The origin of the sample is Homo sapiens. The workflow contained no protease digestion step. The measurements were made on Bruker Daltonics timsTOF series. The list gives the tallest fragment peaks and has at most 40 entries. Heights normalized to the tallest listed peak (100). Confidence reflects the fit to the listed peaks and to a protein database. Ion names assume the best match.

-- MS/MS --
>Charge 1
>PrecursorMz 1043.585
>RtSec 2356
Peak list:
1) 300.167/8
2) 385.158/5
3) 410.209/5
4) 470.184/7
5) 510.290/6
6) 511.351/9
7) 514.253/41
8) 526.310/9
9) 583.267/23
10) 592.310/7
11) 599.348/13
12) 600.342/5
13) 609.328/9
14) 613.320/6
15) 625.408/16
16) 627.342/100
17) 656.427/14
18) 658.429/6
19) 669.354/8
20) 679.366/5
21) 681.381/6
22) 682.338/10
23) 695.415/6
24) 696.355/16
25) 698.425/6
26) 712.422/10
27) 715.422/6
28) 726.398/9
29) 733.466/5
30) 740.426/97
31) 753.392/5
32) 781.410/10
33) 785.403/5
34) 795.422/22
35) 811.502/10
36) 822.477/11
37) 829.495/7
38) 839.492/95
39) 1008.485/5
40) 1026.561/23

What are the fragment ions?
658.429 y5
715.422 y6 +G
829.495 y7 +N
514.253 b5
627.342 b6 +I
740.426 b7 +I
839.492 b8 +V
698.425 y6-NH3
609.328 b6-H2O
822.477 b8-NH3
599.348 a6
712.422 a7
811.502 a8
1026.561 parent-NH3
300.167 NGK internal
600.342 a6 isotope

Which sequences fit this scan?
DVNGKIIVW
Confidence in the match: confident, 99%

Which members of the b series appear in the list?
b5, b6, b7 and b8.